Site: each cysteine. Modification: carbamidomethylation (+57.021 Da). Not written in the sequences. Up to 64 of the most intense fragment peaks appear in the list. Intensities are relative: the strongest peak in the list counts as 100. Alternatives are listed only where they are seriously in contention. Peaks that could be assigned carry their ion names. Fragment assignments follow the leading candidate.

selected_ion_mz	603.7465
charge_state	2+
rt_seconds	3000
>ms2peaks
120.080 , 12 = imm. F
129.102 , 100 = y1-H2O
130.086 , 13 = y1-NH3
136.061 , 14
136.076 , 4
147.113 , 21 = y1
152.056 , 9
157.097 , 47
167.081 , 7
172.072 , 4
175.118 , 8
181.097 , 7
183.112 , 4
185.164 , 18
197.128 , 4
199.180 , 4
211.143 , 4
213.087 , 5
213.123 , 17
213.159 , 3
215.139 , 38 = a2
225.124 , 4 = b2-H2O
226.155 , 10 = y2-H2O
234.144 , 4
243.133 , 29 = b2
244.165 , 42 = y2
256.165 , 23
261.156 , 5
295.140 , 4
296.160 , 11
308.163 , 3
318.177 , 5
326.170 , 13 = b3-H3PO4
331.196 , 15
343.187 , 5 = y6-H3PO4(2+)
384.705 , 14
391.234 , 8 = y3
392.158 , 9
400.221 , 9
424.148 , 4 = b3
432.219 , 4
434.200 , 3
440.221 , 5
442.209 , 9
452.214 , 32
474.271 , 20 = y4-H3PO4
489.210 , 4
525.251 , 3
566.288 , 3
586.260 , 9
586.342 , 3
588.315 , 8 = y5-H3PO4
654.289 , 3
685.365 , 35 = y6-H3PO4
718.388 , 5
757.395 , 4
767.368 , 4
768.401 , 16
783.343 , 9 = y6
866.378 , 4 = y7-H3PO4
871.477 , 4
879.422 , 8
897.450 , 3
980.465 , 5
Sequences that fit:
1. LET[+79.9663]PNT[+79.9663]FPK 99%
Modified residues: phosphorylation on T3 and phosphorylation on T6
Monoisotopic mass: 1205.4771 Da
Precursor error: +1.1 ppm
Bond coverage: 5 of 8
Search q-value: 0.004
Protein match: Nucleolar and coiled-body phosphoprotein 1 (Nolc1, E9Q5C9)
Protein positions: 608-616
Order not fixed by the main ion series: L1-E2, P4-T6

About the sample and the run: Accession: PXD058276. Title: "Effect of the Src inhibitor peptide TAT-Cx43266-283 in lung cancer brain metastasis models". Origin (species): Mus musculus. The sample: extract: phosphopeptides (titanium dioxide enrichment). The peptides come from proteins digested with trypsin. The instrument was Q Exactive.